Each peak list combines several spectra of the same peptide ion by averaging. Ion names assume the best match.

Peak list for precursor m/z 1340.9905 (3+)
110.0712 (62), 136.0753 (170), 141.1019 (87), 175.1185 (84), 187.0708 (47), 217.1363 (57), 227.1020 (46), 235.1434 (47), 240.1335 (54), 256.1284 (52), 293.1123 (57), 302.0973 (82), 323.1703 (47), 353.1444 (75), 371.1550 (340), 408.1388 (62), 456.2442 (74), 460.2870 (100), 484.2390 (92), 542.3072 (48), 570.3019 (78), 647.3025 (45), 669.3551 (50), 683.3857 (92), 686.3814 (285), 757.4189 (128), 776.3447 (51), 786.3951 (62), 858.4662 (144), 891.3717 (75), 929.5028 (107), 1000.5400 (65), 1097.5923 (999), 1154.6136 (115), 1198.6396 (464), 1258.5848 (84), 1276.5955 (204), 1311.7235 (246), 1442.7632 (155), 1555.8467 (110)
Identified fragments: 110.07 = imm. H; 136.08 = imm. Y; 175.12 = y1; 187.07 = internal EG; 227.10 = internal PE; 235.14 = a2; 240.13 = internal PAA; 256.13 = internal PAS; 293.11 = internal YE; 302.10 = internal DEG; 371.16 = internal PASD; 408.14 = internal YED; 460.29 = y4; 484.24 = internal PASDI; 542.31 = a5; 570.30 = b5; 647.30 = internal PASDIY; 669.36 = y6-NH3; 683.39 = b6; 686.38 = y6; 757.42 = y7; 786.40 = b7; 858.47 = y8; 929.50 = y9; 1000.54 = y10; 1097.59 = y11; 1198.64 = y12; 1258.58 = b12-H2O; 1276.60 = b12; 1311.72 = y13; 1442.76 = y14; 1555.85 = y15
Assignment: YVIGHLCSSSTQPASDIYEDEGILMITPAATAPELTAR - 0.90
Modified residues: none
Share of listed intensity explained: 89%
Bond coverage: 16 of 37
Protein: Leu/Ile/Val-binding protein (livJ, P0AD96)
Position in protein: 95-132
Taxon: Escherichia coli
Residues whose order the peaks leave open: Y1-H5, S8-Q12, P13-I23, P33-E34, L35-A37

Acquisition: Material from Escherichia coli was analysed. Note that fragmentation was by HCD.